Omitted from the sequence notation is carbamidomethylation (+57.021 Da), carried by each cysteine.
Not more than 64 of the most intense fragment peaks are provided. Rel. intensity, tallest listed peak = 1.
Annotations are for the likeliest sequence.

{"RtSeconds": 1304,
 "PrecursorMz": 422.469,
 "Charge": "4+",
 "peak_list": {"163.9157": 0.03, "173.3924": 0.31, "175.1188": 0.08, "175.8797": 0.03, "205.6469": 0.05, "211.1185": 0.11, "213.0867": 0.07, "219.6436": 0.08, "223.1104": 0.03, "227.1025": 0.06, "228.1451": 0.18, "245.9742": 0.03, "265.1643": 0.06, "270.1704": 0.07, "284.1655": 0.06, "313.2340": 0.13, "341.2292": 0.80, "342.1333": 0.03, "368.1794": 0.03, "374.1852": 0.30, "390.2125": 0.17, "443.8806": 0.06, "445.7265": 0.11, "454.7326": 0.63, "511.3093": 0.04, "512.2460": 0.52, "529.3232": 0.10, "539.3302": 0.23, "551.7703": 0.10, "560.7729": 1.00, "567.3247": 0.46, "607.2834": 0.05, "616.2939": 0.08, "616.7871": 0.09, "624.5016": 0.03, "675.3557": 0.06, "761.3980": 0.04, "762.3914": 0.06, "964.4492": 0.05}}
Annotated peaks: y9++ at 560.77, b3 at 341.23, b8++ at 454.73, y8++ at 512.25, b5 at 567.32, y9+++ at 374.19, a5 at 539.33, b2 at 228.15, a3 at 313.23, b8-H2O++ at 445.73, b2-NH3 at 211.12, y4 at 529.32, y9-H2O++ at 551.77, y10-NH3++ at 616.79, b4++ at 219.64, y1 at 175.12, y10-H2O++ at 616.29, internal-PD at 213.09, internal-PE at 227.10, b5++ at 284.17, y4++ at 265.16, y5-NH3 at 675.36, b7-H2O at 761.40, y4-H2O at 511.31
Possible identities:
1. ARIPEPDESYPTRR [99%]
Modifications: none
Bonds covered: 8 of 13
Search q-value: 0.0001
Source protein: Protease 2 (ptrB, A0A0D8FYJ7)
Location: 105-118
Precursor neutral mass: 1685.847 Da

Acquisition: The sample analysed here came from Ferrimicrobium acidiphilum DSM 19497. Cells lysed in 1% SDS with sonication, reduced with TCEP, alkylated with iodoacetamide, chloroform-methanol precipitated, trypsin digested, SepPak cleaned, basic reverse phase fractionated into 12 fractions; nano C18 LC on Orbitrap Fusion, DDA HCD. Experimental condition: run type: fraction series; strain: DSM 19497; material: cells; fraction: basic reverse phase fraction 05. enzyme=trypsin. How were the spectra acquired? On Orbitrap Fusion, using HCD.